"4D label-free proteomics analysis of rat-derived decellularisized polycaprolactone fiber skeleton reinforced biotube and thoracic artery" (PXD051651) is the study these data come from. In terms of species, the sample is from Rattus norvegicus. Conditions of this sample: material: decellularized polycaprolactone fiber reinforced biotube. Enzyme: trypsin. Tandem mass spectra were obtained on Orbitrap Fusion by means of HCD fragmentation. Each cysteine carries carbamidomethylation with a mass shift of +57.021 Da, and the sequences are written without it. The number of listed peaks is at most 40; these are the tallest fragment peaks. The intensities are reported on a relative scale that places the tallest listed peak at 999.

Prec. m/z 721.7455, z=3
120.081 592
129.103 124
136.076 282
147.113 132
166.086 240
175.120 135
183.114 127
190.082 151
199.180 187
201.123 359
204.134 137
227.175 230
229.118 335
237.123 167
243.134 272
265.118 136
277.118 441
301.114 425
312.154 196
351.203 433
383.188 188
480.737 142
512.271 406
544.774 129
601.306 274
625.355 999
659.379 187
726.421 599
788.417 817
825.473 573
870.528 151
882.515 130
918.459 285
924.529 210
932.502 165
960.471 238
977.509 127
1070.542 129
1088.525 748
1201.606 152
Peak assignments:
147.113  y1+
924.529  y9+
726.421  y14++
825.473  y16++
229.118  b2+
129.103  y1-H2O+
312.154  b3-H2O+
383.188  b4-H2O+
201.123  a2+
120.081  imm(F)
Assignment: EVTALPTPLGFLGGVVHTVQK [probable, 90%]
Modifications: none
Molecular formula: C100H163N25O28
Monoisotopic mass: 2162.2099 Da
Precursor mass error: +2.2 ppm
Explained intensity: 28%
Backbone bonds with an ion: 5 of 20
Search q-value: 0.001
Residues the ladder does not order: E1-V2, T3-L5, P6-T7, P8-L12, G13-Q20